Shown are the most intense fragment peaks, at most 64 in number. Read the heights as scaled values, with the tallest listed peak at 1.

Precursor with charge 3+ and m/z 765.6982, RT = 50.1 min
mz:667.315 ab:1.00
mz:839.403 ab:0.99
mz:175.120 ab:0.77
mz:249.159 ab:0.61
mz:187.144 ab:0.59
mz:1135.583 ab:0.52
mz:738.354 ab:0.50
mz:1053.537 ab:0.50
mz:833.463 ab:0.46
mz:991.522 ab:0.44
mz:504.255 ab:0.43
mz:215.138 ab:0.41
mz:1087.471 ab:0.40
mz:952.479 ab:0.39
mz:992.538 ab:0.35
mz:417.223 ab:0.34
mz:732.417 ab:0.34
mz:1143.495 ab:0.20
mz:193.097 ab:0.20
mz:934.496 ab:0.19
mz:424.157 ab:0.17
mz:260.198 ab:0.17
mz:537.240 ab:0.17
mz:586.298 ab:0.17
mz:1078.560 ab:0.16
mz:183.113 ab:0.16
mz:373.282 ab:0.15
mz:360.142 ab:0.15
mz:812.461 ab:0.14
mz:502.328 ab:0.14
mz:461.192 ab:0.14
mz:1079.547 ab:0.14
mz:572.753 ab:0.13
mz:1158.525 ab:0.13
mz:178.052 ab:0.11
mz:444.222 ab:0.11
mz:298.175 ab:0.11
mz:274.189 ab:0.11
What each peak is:
175.12: y1
417.22: y4
504.26: y5
667.32: y6
738.35: y7
839.40: y8
952.48: y9
1053.54: y10
215.14: b2
1143.50: b10
1135.58: y11-17
187.14: a2
First choice: TLIEHGDTM[Oxidation]EVTLTAYSGGQR
Estimated confidence: 90%
Chemical formula: C96H155N27O36S | Precursor error: -5.3 ppm | Matched intensity: 55% | Bond coverage: 10 of 20 | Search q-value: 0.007 | Source protein: Uncharacterized protein (DPMN_059662, A0A9D4HGV9) | Position in protein: 286-306

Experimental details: Taxonomy: Dreissena polymorpha. The enzyme used for digestion was trypsin. MS instrument: Q Exactive HF.